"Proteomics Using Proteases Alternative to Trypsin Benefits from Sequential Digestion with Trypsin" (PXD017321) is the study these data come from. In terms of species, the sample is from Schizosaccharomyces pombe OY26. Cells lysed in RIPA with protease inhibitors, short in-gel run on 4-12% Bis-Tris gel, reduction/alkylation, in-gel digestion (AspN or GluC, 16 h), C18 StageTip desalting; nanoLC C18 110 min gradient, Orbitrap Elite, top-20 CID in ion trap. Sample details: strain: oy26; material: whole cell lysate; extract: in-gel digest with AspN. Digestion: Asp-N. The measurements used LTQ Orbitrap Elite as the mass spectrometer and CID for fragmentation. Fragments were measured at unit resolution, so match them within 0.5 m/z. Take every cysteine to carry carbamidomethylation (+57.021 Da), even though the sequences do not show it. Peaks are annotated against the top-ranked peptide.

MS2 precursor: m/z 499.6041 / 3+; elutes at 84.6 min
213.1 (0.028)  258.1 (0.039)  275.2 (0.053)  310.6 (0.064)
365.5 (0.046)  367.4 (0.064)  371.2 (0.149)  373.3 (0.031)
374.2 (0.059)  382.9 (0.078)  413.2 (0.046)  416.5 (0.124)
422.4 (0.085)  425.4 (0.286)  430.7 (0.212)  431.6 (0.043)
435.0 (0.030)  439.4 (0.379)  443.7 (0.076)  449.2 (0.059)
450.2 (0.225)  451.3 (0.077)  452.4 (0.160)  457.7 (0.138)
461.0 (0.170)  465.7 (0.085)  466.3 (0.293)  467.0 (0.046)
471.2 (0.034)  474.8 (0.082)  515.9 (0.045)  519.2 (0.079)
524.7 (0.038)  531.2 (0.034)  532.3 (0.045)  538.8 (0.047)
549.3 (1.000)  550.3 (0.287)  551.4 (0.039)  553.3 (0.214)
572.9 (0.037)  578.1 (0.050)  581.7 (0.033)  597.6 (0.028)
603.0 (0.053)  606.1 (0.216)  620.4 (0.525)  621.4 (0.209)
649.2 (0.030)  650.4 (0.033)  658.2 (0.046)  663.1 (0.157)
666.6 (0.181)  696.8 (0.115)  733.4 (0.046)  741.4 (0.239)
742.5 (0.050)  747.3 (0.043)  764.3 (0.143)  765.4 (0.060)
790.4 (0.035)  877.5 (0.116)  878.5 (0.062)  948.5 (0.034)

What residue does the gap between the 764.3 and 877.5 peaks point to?
Spacing 113.2 -> leucine or isoleucine (L/I), residue mass 113.1.

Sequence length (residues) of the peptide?
13 residues.

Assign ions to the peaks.
275.2 (y4^2), 310.6 (y5^2), 367.4 (y6^2), 382.9 (b7^2), 430.7 (b8-17^2 or b8-18^2), 439.4 (b8^2), 450.2 (y3), 451.3 (y3 isotope), 465.7 (b9-18^2), 474.8 (b9^2), 519.2 (b5-18), 532.3 (y4-17), 549.3 (y4), 550.3 (y4 isotope), 606.1 (y10^2), 620.4 (y5), 621.4 (y5 isotope), 650.4 (b6), 663.1 (y11^2), 666.6 (b12^2), 733.4 (y6), 747.3 (b7-17), 764.3 (b7), 765.4 (b7 isotope), 877.5 (b8), 878.5 (b8 isotope), 948.5 (b9)

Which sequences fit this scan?
DGNLHLNIAVRQF
Certainty: 99%
Other possibilities: none